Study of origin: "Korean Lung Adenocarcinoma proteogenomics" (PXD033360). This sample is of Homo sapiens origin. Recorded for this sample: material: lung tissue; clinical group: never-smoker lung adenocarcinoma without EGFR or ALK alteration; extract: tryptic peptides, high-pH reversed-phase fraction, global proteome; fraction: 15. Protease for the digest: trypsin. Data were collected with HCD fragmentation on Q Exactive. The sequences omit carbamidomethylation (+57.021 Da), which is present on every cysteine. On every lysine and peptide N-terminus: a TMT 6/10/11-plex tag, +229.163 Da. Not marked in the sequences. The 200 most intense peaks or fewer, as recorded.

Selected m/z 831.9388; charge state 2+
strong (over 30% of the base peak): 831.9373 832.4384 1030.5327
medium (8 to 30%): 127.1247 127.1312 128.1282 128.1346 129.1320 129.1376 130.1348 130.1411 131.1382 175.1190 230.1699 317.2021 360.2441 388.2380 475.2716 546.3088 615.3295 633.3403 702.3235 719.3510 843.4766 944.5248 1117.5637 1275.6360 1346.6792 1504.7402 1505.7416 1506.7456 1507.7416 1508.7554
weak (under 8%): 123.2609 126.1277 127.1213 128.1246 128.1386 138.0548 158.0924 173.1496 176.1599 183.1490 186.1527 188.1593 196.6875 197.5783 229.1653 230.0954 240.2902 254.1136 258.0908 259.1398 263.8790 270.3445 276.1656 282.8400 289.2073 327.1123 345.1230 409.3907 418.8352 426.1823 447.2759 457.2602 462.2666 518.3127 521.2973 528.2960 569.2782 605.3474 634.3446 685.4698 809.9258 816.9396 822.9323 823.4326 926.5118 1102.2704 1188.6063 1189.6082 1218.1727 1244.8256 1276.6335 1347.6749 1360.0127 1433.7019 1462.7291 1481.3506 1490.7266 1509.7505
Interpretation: SASASPLTPCSVTR
Estimated confidence: 99%
Mods: only the fixed ones
Mass error: +1.3 ppm
From protein: MAP7 domain-containing protein 1 (MAP7D1, Q3KQU3)
Location: 364-377
Protein's organism: Homo sapiens
Stretches of unproven order: P6-L7, P9-C10, S11-V12
Labelled peaks:
- 175.1190: y1
- 276.1656: y2
- 462.2666: y4
- 719.3510: y6
- 1030.5327: y9
- 1117.5637: y10
- 1188.6063: y11
- 1275.6360: y12
- 1346.6792: y13
- 317.2021: b1
- 388.2380: b2
- 475.2716: b3
- 546.3088: b4
- 633.3403: b5
- 843.4766: b7
- 944.5248: b8
- 158.0924: y1-17
- 259.1398: y2-17
- 702.3235: y6-17
- 457.2602: b3-18
- 528.2960: b4-18
- 615.3295: b5-18
- 926.5118: b8-18
- 289.2073: a1
- 360.2441: a2
- 447.2759: a3
- 518.3127: a4
- 605.3474: a5
- 822.9323: prec-18^2
- 831.9373: prec^2
- 230.0954: internal-PC-28
- 258.0908: internal-PC
- 327.1123: internal-PCS-18
- 345.1230: internal-PCS
- 569.2782: internal-PLTPC
- 230.1699: whole tag
- 126.1277: reporter ion
- 127.1213: reporter ion
- 127.1247: reporter ion
- 127.1312: reporter ion
- 128.1246: reporter ion
- 128.1282: reporter ion
- 128.1346: reporter ion
- 128.1386: reporter ion
- 129.1320: reporter ion
- 129.1376: reporter ion
- 130.1348: reporter ion
- 130.1411: reporter ion
- 131.1382: reporter ion
- 634.3446: b5 isotope
- 823.4326: prec-18^2 isotope
- 832.4384: prec^2 isotope
- 1189.6082: y11 isotope
- 1276.6335: y12 isotope
- 1347.6749: y13 isotope